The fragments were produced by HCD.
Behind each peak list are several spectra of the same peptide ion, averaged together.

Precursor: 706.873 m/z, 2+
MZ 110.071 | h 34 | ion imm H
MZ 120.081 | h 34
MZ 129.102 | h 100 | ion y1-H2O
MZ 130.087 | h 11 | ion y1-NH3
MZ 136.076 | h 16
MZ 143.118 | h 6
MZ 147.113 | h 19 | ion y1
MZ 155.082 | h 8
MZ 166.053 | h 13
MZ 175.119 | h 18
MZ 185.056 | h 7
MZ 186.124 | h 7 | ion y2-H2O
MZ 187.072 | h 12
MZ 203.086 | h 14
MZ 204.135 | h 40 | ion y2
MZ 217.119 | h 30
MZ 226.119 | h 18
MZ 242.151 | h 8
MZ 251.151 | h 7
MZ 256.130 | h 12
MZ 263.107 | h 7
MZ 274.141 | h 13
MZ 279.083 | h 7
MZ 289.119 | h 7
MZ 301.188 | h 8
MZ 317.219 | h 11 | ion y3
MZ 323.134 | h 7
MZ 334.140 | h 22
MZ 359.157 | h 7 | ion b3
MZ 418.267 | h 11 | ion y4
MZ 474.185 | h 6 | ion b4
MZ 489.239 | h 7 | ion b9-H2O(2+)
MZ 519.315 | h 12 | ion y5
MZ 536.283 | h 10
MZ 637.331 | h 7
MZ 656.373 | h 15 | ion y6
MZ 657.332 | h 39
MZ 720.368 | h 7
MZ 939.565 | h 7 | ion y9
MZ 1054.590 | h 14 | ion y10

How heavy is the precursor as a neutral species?
A neutral mass of 1411.731 Da follows from (m/z − 1.00728) × 2.

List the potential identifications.
N[+0.9840]DKN[+0.9840]GIIHTTIGK, 99%

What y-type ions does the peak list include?
y1, y2, y3, y4, y5, y6, y9 and y10.

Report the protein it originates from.
Large ribosomal subunit protein uL1 (rplA, P0A7L0), residues 165 to 177.